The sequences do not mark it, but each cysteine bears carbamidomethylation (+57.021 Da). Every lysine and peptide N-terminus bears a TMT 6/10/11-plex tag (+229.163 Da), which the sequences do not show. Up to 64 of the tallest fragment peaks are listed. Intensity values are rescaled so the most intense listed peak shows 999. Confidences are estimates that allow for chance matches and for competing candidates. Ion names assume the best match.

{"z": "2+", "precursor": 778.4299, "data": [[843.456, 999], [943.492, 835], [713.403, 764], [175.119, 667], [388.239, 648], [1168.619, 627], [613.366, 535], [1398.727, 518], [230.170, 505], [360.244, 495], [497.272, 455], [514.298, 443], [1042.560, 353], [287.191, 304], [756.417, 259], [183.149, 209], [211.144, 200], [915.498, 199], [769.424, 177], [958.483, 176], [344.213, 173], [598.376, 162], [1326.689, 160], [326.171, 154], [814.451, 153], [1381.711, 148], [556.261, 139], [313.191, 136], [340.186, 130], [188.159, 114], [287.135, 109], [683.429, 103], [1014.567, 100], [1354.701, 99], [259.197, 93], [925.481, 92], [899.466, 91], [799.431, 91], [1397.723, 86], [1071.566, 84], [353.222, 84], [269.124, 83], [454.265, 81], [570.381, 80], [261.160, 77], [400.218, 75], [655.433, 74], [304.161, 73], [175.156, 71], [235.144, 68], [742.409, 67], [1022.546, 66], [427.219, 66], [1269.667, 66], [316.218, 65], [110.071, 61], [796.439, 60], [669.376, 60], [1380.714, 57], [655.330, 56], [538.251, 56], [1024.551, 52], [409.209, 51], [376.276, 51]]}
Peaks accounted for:
- 175.119: y1
- 304.161: y2
- 514.298: y4
- 613.366: y5
- 742.409: y6
- 843.456: y7
- 958.483: y8
- 1071.566: y9
- 1168.619: y10
- 1269.667: y11
- 287.191: b1
- 388.239: b2
- 598.376: b4
- 713.403: b5
- 814.451: b6
- 943.492: b7
- 1042.560: b8
- 287.135: y2-NH3
- 400.218: y3-NH3
- 497.272: y4-NH3
- 796.439: b6-H2O
- 925.481: b7-H2O
- 1024.551: b8-H2O
- 259.197: a1
- 360.244: a2
- 570.381: a4
- 915.498: a7
- 1014.567: a8
- 769.424: precursor-H2O^2+
- 183.149: int PL-CO
- 211.144: int PL
- 326.171: int PLD
- 340.186: int PLE
- 427.219: int TPLD
- 556.261: int PLDTE
- 655.330: int PLDTEV
- 230.170: intact tag
Top candidate: GTPLDTEVPLER
P(correct): 99%
Elemental formula: C65[13C]4H115N16[15N]O23
Error: -0.2 ppm
Matched intensity: 78%
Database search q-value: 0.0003
Precursor neutral mass: 1554.845 Da

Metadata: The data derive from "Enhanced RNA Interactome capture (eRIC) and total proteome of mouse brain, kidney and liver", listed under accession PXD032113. The sample comes from Mus musculus. The sample: strain: C57BL/6J; genotype: wild type. The proteins were cleaved with trypsin. For these measurements the instrument was Orbitrap Fusion Lumos.